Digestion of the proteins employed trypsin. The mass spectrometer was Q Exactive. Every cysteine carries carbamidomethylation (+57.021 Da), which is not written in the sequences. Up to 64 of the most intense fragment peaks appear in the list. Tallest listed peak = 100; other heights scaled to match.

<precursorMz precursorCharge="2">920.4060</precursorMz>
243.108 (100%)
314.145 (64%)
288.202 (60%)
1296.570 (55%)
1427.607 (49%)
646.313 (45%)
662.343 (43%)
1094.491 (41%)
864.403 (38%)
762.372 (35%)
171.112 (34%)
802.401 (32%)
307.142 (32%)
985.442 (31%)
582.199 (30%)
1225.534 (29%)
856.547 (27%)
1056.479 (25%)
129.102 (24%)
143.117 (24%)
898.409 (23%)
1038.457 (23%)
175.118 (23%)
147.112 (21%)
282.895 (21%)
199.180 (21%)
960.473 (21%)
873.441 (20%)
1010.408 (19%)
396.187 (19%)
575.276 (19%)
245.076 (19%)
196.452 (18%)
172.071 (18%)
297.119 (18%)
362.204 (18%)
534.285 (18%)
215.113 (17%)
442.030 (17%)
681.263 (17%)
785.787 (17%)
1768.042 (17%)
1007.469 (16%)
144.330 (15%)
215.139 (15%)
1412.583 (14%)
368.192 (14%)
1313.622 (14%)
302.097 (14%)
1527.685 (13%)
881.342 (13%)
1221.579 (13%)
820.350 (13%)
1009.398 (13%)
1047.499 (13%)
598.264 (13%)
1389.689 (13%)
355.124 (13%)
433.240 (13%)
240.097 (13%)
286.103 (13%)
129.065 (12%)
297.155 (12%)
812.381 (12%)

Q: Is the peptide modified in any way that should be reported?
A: None to report.

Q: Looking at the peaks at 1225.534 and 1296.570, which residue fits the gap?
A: A difference of 71.036 is observed; it matches alanine (A), residue mass 71.037.

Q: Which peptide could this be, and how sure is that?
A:
1) NGAAVMAMTESDGATASQK [0.90]

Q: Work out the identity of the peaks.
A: 147.112: y1+; 362.204: y3+; 433.240: y4+; 534.285: y5+; 662.343: y7+; 864.403: y9+; 1094.491: y11+; 1225.534: y12+; 1296.570: y13+; 1427.607: y14+; 172.071: b2+; 243.108: b3+; 314.145: b4+; 129.102: y1-H2O+; 297.119: b4-NH3+; 396.187: b5-NH3+; 598.264: b7-NH3+; 215.113: a3+
Looks chimeric with: GLEQDSTVQAEVCDCK [z=2] - 171.112: b2+; 307.142: y2+; 582.199: y4+; 681.263: y5+; 881.342: y7+; 1009.398: y8+